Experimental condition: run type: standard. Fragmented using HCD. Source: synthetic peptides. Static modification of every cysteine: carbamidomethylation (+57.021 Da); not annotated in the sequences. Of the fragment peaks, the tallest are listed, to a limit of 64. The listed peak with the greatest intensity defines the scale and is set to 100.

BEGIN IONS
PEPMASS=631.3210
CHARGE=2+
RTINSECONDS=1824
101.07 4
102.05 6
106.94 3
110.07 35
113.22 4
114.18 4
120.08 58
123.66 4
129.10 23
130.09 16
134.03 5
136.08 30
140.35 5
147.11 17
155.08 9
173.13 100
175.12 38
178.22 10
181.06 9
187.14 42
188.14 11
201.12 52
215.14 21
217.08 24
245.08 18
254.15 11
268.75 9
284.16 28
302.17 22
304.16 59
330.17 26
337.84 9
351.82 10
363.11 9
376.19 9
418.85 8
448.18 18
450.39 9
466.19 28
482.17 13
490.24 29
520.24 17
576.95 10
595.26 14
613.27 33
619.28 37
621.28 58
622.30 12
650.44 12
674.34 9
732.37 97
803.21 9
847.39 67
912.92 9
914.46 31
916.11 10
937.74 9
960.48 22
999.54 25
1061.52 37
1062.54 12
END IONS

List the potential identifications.
SITIDIENSNR
Estimated probability: 99%
Also possible: none close

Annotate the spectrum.
175.12 is y1 | 376.19 is y3 | 490.24 is y4 | 619.28 is y5 | 847.39 is y7 | 960.48 is y8 | 1061.52 is y9 | 201.12 is b2 | 302.17 is b3 | 284.16 is b3-18 | 173.13 is a2 | 330.17 is internal TID | 102.05 is imm E

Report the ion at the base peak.
Ion a2 is the peak at m/z 173.13: the first 2 residues (SI), charge 1+, minus CO.

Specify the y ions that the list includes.
y1, y3, y4, y5, y7, y8 and y9.